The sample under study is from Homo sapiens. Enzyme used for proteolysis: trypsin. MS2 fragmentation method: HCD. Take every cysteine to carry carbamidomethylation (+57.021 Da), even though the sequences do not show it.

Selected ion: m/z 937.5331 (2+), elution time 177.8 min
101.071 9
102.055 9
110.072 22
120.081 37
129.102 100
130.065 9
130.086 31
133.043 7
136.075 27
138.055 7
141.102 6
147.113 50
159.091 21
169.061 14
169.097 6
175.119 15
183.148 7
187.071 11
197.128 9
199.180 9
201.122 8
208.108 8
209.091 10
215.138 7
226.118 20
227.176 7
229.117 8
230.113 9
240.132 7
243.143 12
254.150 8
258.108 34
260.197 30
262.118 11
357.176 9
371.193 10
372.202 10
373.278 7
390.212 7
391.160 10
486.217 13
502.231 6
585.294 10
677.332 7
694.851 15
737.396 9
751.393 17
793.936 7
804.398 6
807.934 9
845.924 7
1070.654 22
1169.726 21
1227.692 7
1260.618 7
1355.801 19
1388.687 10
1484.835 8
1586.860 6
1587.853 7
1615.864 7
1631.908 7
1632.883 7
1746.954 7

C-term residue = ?
The residue is lysine (K).

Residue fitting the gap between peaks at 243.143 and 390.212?
The two peaks differ by 147.069; this matches phenylalanine (F), residue mass 147.068.

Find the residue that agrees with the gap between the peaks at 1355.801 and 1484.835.
The residue mass of glutamate (E) is 129.043, which matches the gap of 129.034.

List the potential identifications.
KNFEWVAERVELLLK
ID confidence: confident, 99%

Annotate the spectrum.
129.102 y1-H2O, 147.113 y1, 120.081 immonium F, 130.086 y1-NH3, 260.197 y2, 1070.654 y9, 159.091 immonium W, 1169.726 y10, 226.118 b2-NH3, 1355.801 y11, 751.393 b12^2, 694.851 b11^2, 243.143 b2, 262.118 int(NF), 1388.687 b11, 391.160 int(NFE), 372.202 b3-H2O, 102.055 immonium E, 199.180 int(LL-CO), 807.934 b13^2, 1484.835 y12, 229.117 int(VE), 201.122 int(VE-CO), 390.212 b3, 1631.908 y13, 227.176 int(LL), 373.278 y3, 804.398 b6, 502.231 b4-NH3